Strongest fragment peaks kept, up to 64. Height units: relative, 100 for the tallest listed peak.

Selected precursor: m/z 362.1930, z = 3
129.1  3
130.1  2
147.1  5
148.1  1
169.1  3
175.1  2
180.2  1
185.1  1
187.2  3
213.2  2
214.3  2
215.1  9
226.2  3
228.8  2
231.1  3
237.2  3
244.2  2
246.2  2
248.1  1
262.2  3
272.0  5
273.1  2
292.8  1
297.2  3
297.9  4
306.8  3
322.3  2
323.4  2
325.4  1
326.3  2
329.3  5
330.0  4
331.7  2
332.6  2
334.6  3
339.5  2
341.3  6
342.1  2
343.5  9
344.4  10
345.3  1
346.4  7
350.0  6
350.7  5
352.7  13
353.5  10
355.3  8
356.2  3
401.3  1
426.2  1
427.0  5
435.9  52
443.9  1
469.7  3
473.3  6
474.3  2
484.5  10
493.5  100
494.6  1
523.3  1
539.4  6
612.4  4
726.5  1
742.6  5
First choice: VDKPTANPDK
ID confidence: high, 99%
Formula: C46H77N13O17
Calculated monoisotopic mass: 1083.5560 Da
Explained intensity: 56%
Bonds covered: 7 of 9
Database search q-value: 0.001
Protein match: Translation initiation factor IF-2 (infB, Q8A2A1)
Protein positions: 651-660
Organism: Bacteroides thetaiotaomicron
Matched peaks:
147.1 y1+
187.2 a2+
215.1 b2+
244.2 y2-H2O+
262.2 y2+
306.8 b6++
341.3 y3-H2O+
435.9 y8++
473.3 y4+
474.3 y4+ isotope
484.5 y9-H2O++
493.5 y9++
612.4 b6+
726.5 b7+
742.6 y7+

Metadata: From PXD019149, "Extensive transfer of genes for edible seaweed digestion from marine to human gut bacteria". The sample was prepared from Bacteroides thetaiotaomicron. Conditions of this sample: strain: 3731. Digestion enzyme: trypsin. The spectra were recorded on LTQ Orbitrap Classic. Expect fragment mass errors of up to 0.5 m/z.